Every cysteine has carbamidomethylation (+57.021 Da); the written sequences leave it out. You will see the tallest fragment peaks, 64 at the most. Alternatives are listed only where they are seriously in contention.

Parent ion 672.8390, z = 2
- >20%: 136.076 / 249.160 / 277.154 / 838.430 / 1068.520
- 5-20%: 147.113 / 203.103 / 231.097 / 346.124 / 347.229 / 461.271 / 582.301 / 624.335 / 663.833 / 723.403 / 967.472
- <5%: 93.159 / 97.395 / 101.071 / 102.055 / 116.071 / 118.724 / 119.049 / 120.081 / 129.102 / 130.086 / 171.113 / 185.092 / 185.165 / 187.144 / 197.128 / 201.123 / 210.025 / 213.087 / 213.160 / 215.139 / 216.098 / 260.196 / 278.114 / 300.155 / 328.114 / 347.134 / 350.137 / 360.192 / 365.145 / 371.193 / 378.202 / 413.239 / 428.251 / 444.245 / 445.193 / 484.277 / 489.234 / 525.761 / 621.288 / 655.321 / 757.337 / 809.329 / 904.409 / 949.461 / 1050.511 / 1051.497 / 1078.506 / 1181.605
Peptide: YLTEDVYNSLK (near certain, 99%)
Modifications: none
Calculated monoisotopic mass: 1343.6609 Da
Mass error: +1.9 ppm
Explained intensity: 90%
Protein match: Arginine kinase (PLOB_00011078, A0ABN8QZ33)
Residues: 72-82
Species: Porites lobata
Observed mass: 1343.663 Da
What each peak is: [(102.06, "imm. E"), (129.10, "y1-H2O"), (130.09, "y1-NH3"), (136.08, "imm. Y"), (147.11, "y1"), (187.14, "internal LT-CO"), (197.13, "internal LT-H2O"), (201.12, "internal SL"), (203.10, "internal TE-CO"), (213.09, "internal TE-H2O"), (215.14, "internal LT"), (231.10, "internal TE"), (249.16, "a2"), (260.20, "y2"), (277.15, "b2"), (278.11, "internal YN"), (328.11, "internal TED-H2O"), (346.12, "internal TED"), (347.13, "internal YNS-H2O"), (347.23, "y3"), (360.19, "b3-H2O"), (365.15, "internal YNS"), (378.20, "b3"), (444.25, "y4-NH3"), (445.19, "internal TEDV"), (461.27, "y4"), (489.23, "b4-H2O"), (525.76, "y9-H2O++"), (582.30, "y10-H2O++"), (624.34, "y5"), (663.83, "precursor-H2O++"), (723.40, "y6"), (838.43, "y7"), (949.46, "y8-H2O"), (967.47, "y8"), (1050.51, "y9-H2O"), (1051.50, "y9-NH3"), (1068.52, "y9"), (1181.61, "y10")]

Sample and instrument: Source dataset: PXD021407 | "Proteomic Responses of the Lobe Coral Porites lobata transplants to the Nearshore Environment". Species: Porites lobata. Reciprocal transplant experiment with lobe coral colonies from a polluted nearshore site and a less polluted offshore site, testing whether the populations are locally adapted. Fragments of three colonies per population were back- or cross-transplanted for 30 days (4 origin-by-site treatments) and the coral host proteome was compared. Conditions of this sample: material: coral fragment; extract: host S9 post-mitochondrial protein fraction, tryptic digest. Digest: trypsin. Fragmentation: HCD; instrument: Q Exactive.